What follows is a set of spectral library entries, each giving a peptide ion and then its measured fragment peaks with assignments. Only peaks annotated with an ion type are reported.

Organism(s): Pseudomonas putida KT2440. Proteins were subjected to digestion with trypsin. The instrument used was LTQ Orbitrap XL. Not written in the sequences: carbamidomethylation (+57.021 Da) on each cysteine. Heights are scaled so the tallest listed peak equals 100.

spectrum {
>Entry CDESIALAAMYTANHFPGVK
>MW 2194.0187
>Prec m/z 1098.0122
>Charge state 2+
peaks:
276.06 : 24.90 b2
400.25 : 75.00 y4
405.11 : 56.01 b3
474.13 : 41.11 b4-H2O
492.14 : 26.38 b4
587.21 : 21.26 b5-H2O
658.25 : 13.87 b6-H2O
676.26 : 15.68 b6
860.38 : 6.47 b8
970.52 : 23.15 y9
1133.57 : 44.46 y10
1264.61 : 44.80 y11
1335.65 : 85.90 y12
1406.69 : 100.00 y13
1519.77 : 60.81 y14
1590.80 : 73.98 y15
}
Match confidence: 99%

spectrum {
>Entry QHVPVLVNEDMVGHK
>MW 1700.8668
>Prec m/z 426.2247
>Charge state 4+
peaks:
185.16 : 48.04 internal VL-CO
195.09 : 12.76 internal GH
213.16 : 7.60 internal VL
214.12 : 13.37 internal VN
244.09 : 9.32 internal NE
248.11 : 9.77 b2-H2O
249.10 : 35.51 b2-NH3
266.12 : 32.12 b2
341.19 : 34.16 y3
347.18 : 22.63 b3-H2O
348.16 : 31.26 b3-NH3
365.19 : 100.00 b3
440.26 : 21.24 y4
462.25 : 3.43 b4
465.21 : 23.61 y8²⁺
514.74 : 3.92 y9²⁺
543.30 : 14.35 b5-H2O
544.29 : 18.50 b5-NH3
561.31 : 27.46 b5
571.30 : 21.93 y5
686.33 : 32.97 y6
815.37 : 23.08 y7
929.41 : 42.88 y8
}
Match confidence: 99%